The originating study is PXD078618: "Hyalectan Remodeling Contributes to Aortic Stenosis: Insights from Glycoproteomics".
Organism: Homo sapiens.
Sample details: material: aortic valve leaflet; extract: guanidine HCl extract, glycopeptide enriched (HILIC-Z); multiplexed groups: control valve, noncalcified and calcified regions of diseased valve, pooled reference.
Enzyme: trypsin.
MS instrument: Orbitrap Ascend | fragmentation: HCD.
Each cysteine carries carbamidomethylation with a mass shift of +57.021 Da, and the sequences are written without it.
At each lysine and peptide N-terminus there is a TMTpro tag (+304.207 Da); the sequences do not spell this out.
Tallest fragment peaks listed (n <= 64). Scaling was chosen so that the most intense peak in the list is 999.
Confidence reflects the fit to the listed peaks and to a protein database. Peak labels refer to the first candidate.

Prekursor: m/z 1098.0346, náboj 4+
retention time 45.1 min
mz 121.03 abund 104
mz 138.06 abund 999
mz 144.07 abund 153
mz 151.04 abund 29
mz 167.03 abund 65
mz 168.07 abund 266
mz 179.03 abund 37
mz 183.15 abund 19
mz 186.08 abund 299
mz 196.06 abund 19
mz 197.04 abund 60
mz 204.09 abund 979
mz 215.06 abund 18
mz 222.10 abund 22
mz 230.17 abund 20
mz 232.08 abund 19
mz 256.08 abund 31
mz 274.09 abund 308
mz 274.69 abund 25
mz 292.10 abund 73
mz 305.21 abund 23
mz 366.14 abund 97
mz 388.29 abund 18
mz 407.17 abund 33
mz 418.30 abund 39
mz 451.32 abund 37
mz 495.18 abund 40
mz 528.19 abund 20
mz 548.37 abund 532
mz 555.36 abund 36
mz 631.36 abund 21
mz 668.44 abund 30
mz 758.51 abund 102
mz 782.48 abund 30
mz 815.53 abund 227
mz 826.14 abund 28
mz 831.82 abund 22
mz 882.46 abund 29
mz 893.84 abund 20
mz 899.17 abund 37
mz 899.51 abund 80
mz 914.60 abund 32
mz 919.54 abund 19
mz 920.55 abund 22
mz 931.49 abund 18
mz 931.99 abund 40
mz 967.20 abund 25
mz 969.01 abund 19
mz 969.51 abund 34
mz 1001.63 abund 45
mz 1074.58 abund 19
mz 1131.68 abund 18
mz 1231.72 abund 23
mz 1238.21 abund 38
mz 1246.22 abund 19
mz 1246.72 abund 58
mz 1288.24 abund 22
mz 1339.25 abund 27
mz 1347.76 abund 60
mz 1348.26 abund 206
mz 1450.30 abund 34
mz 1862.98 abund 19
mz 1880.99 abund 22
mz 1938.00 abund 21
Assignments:
* 138.06 = HexNAc fragment oxonium
* 204.09 = HexNAc oxonium
* 548.37 = y2
* 274.09 = NeuAc-H2O oxonium
* 186.08 = HexNAc-H2O oxonium
* 168.07 = HexNAc-2H2O oxonium
* 815.53 = y5
* 144.07 = HexNAc fragment oxonium
* 758.51 = y4
* 366.14 = HexHexNAc oxonium
* 292.10 = NeuAc oxonium
* 1347.76 = Y1++
* 1001.63 = y7
* 418.30 = b1
* 451.32 = y1
* 555.36 = b2
* 914.60 = y6
* 668.44 = b3
* 782.48 = b4
* 274.69 = y2++
* 1231.72 = y9
* 305.21 = intact tag
* 920.55 = b5 13C
* 528.19 = Hex2HexNAc oxonium
* 919.54 = b5
* 1246.22 = Y0++
Call: LHINHNNLTESVGPLPK, glycosylated (about 1898 Da of glycan, composition uncertain)
Match confidence: very likely, 90%
Competing matches: none
Observed mass: 4388.109 Da